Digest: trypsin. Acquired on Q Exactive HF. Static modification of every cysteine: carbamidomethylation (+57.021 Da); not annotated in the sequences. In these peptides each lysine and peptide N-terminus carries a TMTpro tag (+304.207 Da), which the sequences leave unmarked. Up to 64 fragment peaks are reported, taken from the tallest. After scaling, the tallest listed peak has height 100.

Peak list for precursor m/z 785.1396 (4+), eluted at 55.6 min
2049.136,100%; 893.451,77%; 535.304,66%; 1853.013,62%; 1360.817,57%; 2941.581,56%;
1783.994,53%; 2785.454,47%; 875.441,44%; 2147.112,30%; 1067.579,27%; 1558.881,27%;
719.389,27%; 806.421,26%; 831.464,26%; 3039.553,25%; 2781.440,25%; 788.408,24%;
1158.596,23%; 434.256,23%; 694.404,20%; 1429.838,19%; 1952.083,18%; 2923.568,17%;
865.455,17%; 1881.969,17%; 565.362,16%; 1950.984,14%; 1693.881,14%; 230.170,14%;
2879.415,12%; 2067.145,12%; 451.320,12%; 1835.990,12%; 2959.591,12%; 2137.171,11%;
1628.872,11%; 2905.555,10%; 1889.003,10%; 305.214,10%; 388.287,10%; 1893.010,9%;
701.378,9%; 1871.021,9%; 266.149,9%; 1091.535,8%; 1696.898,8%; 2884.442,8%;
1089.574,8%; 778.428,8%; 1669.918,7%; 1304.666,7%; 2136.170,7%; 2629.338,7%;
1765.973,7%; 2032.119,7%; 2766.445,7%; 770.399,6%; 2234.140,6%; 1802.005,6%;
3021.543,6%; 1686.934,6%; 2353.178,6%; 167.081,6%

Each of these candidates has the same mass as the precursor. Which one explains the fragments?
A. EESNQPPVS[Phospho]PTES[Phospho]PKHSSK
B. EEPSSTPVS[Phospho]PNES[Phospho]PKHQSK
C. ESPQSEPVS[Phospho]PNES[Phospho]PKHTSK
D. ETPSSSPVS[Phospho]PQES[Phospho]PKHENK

ETPSSSPVS[Phospho]PQES[Phospho]PKHENK, labeled D. Matched b and y ions by option: 2 for A, 3 for B, 3 for C and 12 for D.

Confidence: 0.98
Explained peaks: {"305.214": "cleaved tag", "434.256": "b1", "451.320": "y1", "535.304": "b2", "565.362": "y2", "694.404": "y3", "701.378": "b4-H2O", "719.389": "b4", "778.428": "a5", "788.408": "b5-H2O", "806.421": "b5", "831.464": "y4", "865.455": "a6", "875.441": "b6-H2O", "893.451": "b6", "1089.574": "b8", "1158.596": "b9-H3PO4", "1360.817": "y6", "1429.838": "y7-H3PO4", "1558.881": "y8-H3PO4", "1686.934": "y9-H3PO4", "1783.994": "y10-H3PO4", "1881.969": "y10", "1950.984": "y11-H3PO4", "2147.112": "y13-H3PO4", "2234.140": "y14-H3PO4"}